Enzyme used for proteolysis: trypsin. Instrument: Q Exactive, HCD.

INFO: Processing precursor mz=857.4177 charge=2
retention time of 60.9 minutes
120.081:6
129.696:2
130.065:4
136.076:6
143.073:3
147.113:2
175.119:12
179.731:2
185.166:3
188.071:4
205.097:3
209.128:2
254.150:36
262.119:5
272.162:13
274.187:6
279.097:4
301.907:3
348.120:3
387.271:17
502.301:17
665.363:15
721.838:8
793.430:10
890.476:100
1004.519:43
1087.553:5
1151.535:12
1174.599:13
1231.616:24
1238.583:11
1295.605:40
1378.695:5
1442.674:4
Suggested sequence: GTLFGSM(+15.99)NPQYDIVR (confidence 99%)
Modifications: oxidation on M7
Monoisotopic mass: 1712.8192 Da
Precursor error: +1.0 ppm
Share of listed intensity explained: 86%
Measured neutral mass: 1712.821 Da
Peak identities: 890.476 y_7; 1004.519 y_8; 1295.605 y_11; 254.150 b_3-H2O; 1231.616 y_11-CH4SO; 502.301 y_4; 387.271 y_3; 665.363 y_5; 272.162 b_3; 175.119 y_1; 1238.583 y_10; 793.430 y_6; 721.838 y_12++; 136.076 Imm-Y; 120.081 Imm-F; 274.187 y_2; 1087.553 y_9-CH4SO; 1442.674 y_12; 279.097 internal-YD; 205.097 internal-FG